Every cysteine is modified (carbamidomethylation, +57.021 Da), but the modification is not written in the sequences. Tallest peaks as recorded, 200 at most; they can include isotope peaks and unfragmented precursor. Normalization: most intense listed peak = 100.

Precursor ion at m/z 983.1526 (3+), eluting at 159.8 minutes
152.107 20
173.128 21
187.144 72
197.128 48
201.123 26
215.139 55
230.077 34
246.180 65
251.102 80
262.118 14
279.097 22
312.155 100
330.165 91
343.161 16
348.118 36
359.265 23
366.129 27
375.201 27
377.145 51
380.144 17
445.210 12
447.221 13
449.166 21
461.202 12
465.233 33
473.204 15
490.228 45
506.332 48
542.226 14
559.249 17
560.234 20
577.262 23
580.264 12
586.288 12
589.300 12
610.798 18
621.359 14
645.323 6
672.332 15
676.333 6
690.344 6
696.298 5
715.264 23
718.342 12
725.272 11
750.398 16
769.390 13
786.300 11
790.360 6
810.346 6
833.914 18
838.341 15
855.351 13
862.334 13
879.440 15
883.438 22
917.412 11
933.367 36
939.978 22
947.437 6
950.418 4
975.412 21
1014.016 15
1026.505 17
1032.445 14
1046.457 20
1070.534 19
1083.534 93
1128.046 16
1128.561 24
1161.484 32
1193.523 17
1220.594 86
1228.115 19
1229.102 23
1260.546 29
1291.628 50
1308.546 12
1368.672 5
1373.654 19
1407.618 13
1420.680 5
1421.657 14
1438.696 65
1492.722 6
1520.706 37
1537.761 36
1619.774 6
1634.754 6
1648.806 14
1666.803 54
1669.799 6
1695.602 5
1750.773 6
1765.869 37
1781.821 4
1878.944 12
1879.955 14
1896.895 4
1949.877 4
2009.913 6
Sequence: LTDYSLDNFLVEVFAHGFEEDFIVK (0.99)
Modifications: none
Elemental formula: C139H199N29O42
Error: +1.1 ppm
Cleavages seen: 21 of 24
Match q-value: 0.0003
Neutral mass: 2946.436 Da
Assigned peaks: 173.13 internal SL-CO; 187.14 a2; 197.13 b2-H2O; 201.12 internal SL; 215.14 b2; 230.08 internal DN; 246.18 y2; 251.10 internal YS; 262.12 internal NF; 279.10 internal DY; 312.16 b3-H2O; 330.17 b3; 343.16 internal LDN; 348.12 internal DYS-H2O; 359.27 y3; 366.13 internal DYS; 375.20 internal NFL; 377.15 internal DNF; 380.14 internal TDY; 447.22 internal EVFA; 490.23 internal LDNF; 506.33 y4; 580.26 b5; 610.80 y10²⁺; 621.36 y5; 750.40 y6; 769.39 y13²⁺; 790.36 b7-H2O; 833.91 y14²⁺; 879.44 y7; 883.44 y15²⁺; 939.98 y16²⁺; 1026.51 y8; 1070.53 y18²⁺; 1083.53 y9; 1128.05 y19²⁺; 1220.59 y10; 1228.12 y21²⁺; 1291.63 y11; 1420.68 y12-H2O; 1421.66 y12-NH3; 1438.70 y12; 1492.72 b13-NH3; 1537.76 y13; 1648.81 y14-H2O; 1666.80 y14; 1765.87 y15; 1878.94 y16; 1879.96 y16 M+1

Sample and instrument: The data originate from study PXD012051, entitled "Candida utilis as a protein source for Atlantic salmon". The origin of the sample is Salmo salar. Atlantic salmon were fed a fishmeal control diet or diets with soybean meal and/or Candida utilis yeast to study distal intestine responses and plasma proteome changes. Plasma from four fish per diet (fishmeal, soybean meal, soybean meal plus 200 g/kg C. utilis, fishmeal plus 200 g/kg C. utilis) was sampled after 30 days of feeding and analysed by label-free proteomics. The sample: material: blood plasma. The proteins underwent trypsin digestion. Mass spectrometer: Q Exactive.